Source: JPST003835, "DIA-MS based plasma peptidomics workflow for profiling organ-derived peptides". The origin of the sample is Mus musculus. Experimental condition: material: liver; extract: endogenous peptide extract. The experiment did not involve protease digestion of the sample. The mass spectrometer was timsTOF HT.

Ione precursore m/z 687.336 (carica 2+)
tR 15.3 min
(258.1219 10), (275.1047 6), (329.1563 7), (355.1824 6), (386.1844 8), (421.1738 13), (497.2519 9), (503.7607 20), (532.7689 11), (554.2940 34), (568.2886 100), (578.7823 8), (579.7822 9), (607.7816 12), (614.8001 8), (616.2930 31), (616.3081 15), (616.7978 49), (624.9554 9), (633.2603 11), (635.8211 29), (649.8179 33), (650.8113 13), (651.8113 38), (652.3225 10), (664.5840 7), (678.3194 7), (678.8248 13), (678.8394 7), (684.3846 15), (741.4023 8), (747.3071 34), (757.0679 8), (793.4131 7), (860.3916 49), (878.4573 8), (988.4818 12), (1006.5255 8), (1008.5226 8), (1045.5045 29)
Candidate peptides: {"AAWGKIGGHGAEYG": "99%"}
Modified residues: none
Elemental formula: C62H88N18O18
Calculated monoisotopic mass: 1372.6524 Da
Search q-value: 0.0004
Observed mass: 1372.657 Da
Stretches of unproven order: G10-A11
Fragment assignments:
(258.1219 10) "internal-AW", (275.1047 6) "unassigned", (329.1563 7) "b3", (355.1824 6) "unassigned", (386.1844 8) "b4", (421.1738 13) "y4-H2O", (497.2519 9) "b5-NH3", (503.7607 20) "b11^2", (532.7689 11) "unassigned", (554.2940 34) "unassigned", (568.2886 100) "b12^2", (578.7823 8) "unassigned", (579.7822 9) "unassigned", (607.7816 12) "y12-NH3^2", (614.8001 8) "unassigned", (616.2930 31) "y12^2", (616.3081 15) "unassigned", (616.7978 49) "unassigned", (624.9554 9) "unassigned", (633.2603 11) "y6", (635.8211 29) "unassigned", (649.8179 33) "b13^2", (650.8113 13) "unassigned", (651.8113 38) "y13^2", (652.3225 10) "unassigned", (664.5840 7) "unassigned", (678.3194 7) "prec-H2O^2", (678.8248 13) "prec-NH3^2", (678.8394 7) "unassigned", (684.3846 15) "b7", (741.4023 8) "b8", (747.3071 34) "y8", (757.0679 8) "unassigned", (793.4131 7) "unassigned", (860.3916 49) "y9", (878.4573 8) "b9", (988.4818 12) "y10", (1006.5255 8) "b11", (1008.5226 8) "unassigned", (1045.5045 29) "y11"